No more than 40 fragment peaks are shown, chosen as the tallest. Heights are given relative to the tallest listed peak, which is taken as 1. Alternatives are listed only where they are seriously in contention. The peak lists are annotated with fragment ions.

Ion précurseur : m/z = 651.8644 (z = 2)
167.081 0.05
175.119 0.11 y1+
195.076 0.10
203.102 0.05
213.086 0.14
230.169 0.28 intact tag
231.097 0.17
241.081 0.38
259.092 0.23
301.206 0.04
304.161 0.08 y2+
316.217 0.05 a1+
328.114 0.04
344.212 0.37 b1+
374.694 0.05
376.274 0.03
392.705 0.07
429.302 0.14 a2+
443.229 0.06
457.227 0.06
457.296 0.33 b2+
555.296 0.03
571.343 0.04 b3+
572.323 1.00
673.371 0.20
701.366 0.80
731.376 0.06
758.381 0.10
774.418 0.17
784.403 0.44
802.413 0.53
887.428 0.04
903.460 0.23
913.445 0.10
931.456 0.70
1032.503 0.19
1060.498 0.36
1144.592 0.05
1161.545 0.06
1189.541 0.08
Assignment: (+229.16)-NINISIDER
Confidence: 90%
Calculated mass: 1301.7142 Da
Matched intensity: 17%
Source protein: Short stop, isoform H (shot, A1Z9J3)
Location: 5503-5511
Neutral mass: 1301.714 Da
Order not fixed by the main ion series: I4-D7

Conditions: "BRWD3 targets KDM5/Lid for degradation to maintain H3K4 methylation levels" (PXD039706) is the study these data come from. Derived from Drosophila melanogaster. Recorded for this sample: material: embryos; time: 18-24 h after egg laying; extract: anti-HA immunoprecipitation; mixed conditions: BRWD3-HA IP and Oregon-R control IP, 3 replicates each. The digest was prepared with trypsin. Instrument: Orbitrap Fusion, HCD.